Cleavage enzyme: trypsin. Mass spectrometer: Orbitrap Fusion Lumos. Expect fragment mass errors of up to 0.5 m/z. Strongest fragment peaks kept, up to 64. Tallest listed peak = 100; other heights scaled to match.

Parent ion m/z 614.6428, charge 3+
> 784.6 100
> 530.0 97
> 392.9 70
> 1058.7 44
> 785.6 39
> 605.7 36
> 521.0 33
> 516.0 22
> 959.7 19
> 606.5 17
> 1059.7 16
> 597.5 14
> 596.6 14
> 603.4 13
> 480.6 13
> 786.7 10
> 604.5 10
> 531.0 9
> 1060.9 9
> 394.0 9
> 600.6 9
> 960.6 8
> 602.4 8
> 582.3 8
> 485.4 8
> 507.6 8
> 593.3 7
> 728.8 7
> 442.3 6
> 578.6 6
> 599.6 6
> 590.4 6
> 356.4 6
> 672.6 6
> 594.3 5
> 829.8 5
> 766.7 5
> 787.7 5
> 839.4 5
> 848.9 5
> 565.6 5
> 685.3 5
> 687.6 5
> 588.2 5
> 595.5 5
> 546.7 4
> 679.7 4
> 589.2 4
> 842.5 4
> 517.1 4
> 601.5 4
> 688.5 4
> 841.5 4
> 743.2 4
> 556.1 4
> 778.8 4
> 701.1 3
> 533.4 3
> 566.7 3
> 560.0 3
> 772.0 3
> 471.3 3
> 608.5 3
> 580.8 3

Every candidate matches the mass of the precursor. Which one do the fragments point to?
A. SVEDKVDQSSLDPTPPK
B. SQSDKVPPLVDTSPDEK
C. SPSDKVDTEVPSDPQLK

The peptide is SPSDKVDTEVPSDPQLK (C). For the b and y ions, the match counts are 4 for A, 3 for B and 14 for C.

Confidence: 0.99
What each peak is:
- y(7)^2, 392.9
- b(9)^2, 480.6
- y(4), 485.4
- b(10)-H2O^2, 521.0
- b(10)^2, 530.0
- b(11)^2, 578.6
- b(6)-H2O, 596.6
- b(6)-NH3, 597.5
- y(5), 600.6
- y(5) M+1, 601.5
- b(13)^2, 679.7
- y(6), 687.6
- y(7), 784.6
- y(7) M+1, 785.6
- y(15)^2, 829.8
- b(9), 959.7
- b(9) M+1, 960.6
- b(10), 1058.7
- b(10) M+1, 1059.7